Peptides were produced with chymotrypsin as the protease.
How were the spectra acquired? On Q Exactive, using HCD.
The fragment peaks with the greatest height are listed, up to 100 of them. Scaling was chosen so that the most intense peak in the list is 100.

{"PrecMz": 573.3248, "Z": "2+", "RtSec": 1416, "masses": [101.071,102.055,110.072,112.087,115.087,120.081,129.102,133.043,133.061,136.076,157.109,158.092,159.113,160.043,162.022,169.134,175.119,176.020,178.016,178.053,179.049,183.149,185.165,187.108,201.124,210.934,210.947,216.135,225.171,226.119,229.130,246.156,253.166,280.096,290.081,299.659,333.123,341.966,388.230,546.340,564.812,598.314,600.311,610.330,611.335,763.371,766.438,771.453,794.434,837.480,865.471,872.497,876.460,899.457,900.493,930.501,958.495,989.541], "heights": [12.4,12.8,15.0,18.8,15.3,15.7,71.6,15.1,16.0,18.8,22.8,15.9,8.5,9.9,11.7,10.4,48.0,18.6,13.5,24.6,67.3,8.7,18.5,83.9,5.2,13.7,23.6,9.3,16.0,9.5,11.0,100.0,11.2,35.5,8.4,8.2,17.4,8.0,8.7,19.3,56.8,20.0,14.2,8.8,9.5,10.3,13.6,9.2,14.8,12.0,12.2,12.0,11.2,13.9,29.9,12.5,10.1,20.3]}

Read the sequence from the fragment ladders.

The precursor ion at m/z 573.3248 carries charge 2+, so its neutral mass is 1144.635 Da.

y series (read from the C-terminus; start 19.018, water plus a proton):
y1 175.119: +156.101 = R
y2 246.156: +71.037 = A
y 600.311: +354.155 = a gap of unknown composition
y 763.371: +163.060 = Y
y 876.460: +113.089 = L/I
y 989.541: +113.081 = L/I
Interval from the last y ion to the full peptide (MH+): 156.10 = R

b series read N-terminus first; origin at a proton (1.007):
b 546.340: +545.333 = a gap of unknown composition
b 771.453: +225.113 = tentatively P + Q, order unknown
b 900.493: +129.040 = E
From the last b ion to the whole peptide (MH+ - H2O): 227.14 = tentatively A + R, or L/I + N, or Q + V, order unknown

So far the sequence reads RLLY(225.113 Da)EAR, with masses in place of the unread parts. I and L are not distinguished.

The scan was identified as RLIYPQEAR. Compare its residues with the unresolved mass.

PQ accounts for the 225.113 gap (calc. 225.111).
Total: 1144.635 Da calculated, 1144.635 Da from the precursor.

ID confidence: firm
Fragment annotation: 175.119: y1, 246.156: y2, 600.311: y5, 763.371: y6, 876.460: y7, 989.541: y8, 546.340: b4, 771.453: b6, 900.493: b7, 157.109: y1-H2O, 158.092: y1-NH3, 229.130: y2-NH3, 253.166: b2-NH3, 872.497: a7, 564.812: parent-NH3^2+, 101.071: Q immonium, 102.055: E immonium, 112.087: R-NH3 immonium, 136.076: Y immonium